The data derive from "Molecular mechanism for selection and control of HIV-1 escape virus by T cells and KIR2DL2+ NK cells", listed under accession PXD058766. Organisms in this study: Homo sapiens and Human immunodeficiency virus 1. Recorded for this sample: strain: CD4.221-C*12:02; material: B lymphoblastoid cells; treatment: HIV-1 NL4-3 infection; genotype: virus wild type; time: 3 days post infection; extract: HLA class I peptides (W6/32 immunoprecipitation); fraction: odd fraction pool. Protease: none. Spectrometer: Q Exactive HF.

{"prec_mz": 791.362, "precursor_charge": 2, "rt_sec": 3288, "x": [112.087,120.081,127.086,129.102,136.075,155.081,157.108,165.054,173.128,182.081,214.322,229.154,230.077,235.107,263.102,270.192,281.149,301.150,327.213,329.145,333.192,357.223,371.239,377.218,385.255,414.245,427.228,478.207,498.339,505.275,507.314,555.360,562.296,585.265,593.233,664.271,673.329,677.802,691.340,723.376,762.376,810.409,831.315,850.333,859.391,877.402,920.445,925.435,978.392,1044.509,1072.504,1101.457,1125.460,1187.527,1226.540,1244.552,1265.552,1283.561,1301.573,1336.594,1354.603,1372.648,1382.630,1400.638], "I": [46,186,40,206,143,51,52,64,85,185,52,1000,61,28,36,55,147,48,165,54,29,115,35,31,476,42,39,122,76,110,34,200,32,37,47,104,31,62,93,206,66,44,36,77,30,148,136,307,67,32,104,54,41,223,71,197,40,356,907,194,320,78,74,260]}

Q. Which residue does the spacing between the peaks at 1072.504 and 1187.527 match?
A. Here the gap is 115.023, a match for aspartate (D) with its residue mass of 115.027.

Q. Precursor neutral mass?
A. It comes to 1580.709 Da, via (m/z − 1.00728) × 2.

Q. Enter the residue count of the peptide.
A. Length: 15 residues.

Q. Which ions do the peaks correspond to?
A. 112.087 (Imm-R-NH3); 120.081 (Imm-F); 127.086 (int GP-CO); 136.075 (Imm-Y); 155.081 (int GP); 173.128 (a(2)+); 182.081 (y(1)+); 230.077 (int DGG); 235.107 (int DF-CO); 263.102 (int DF); 281.149 (y(2)+); 329.145 (int DGGV); 357.223 (b(3)+); 414.245 (b(4)+); 585.265 (b(11)-H2O++); 723.376 (b(7)+); 810.409 (b(8)+); 925.435 (b(9)+); 1044.509 (a(10)+); 1072.504 (b(10)+); 1187.527 (b(11)+); 1226.540 (b(12)-H2O+); 1244.552 (b(12)+); 1283.561 (b(13)-H2O+); 1301.573 (b(13)+); 1372.648 (a(14)+); 1382.630 (b(14)-H2O+); 1400.638 (b(14)+)

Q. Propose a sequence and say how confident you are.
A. TVRGPPDSDFDGGVY
Confidence: 0.99
Close rivals: nothing close

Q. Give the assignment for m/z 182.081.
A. That peak, m/z 182.081, is y(1)+: the last residue (Y), charge 1+.

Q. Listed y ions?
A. y1 and y2.